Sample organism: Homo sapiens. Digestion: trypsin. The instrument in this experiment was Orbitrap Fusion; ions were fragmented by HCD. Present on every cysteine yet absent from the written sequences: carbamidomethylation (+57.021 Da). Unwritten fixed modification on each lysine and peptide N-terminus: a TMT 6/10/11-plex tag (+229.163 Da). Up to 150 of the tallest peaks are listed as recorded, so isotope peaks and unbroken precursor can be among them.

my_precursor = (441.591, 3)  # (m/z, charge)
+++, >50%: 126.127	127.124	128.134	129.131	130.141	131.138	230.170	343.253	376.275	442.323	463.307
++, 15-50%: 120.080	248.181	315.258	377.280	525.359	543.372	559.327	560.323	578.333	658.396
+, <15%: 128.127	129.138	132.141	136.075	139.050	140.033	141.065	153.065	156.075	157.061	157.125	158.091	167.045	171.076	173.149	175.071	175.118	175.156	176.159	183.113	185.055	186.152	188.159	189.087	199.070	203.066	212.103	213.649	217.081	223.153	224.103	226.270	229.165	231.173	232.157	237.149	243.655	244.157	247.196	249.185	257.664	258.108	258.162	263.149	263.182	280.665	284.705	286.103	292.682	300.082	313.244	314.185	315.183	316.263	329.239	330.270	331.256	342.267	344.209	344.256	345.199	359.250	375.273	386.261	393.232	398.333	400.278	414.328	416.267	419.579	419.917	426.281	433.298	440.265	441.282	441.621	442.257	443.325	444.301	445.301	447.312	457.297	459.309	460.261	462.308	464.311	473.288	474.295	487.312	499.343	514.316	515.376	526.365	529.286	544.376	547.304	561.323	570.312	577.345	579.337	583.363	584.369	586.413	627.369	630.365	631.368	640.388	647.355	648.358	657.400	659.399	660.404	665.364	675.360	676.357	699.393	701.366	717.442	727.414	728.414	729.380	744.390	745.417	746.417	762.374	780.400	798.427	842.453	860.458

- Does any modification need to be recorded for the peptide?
  No, none.

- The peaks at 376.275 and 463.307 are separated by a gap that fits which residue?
  The gap comes to 87.032. The residue that fits is serine (S), residue mass 87.032.

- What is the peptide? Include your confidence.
  IVTDSDSK
Est. probability: 98%

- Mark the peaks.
  376.28 is y1 | 463.31 is y2 | 232.16 is y2^2 | 578.33 is y3 | 665.36 is y4 | 343.25 is b1 | 543.37 is b3 | 658.40 is b4 | 860.46 is b6 | 359.25 is y1-NH3 | 445.30 is y2-H2O | 223.15 is y2-H2O^2 | 560.32 is y3-H2O | 280.67 is y3-H2O^2 | 647.36 is y4-H2O | 762.37 is y5-H2O | 525.36 is b3-H2O | 640.39 is b4-H2O | 727.41 is b5-H2O | 315.26 is a1 | 414.33 is a2 | 515.38 is a3 | 175.07 is internal DS-CO | 185.06 is internal DS-H2O | 189.09 is internal TD-CO | 199.07 is internal TD-H2O | 203.07 is internal DS | 217.08 is internal TD | 230.17 is intact tag | 126.13 is reporter | 127.12 is reporter | 128.13 is reporter | 128.13 is reporter | 129.13 is reporter | 129.14 is reporter | 130.14 is reporter | 131.14 is reporter | 132.14 is reporter 13C | 231.17 is intact tag 13C | 316.26 is a1 13C | 344.26 is b1 13C | 377.28 is y1 13C | 464.31 is y2 13C | 526.37 is b3-H2O 13C | 544.38 is b3 13C | 561.32 is y3-H2O 13C | 579.34 is y3 13C | 648.36 is y4-H2O 13C | 659.40 is b4 13C | 660.40 is b4 13C2 | 728.41 is b5-H2O 13C

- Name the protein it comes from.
  STE20-like serine/threonine-protein kinase (SLK, Q9H2G2), residues 812 to 819.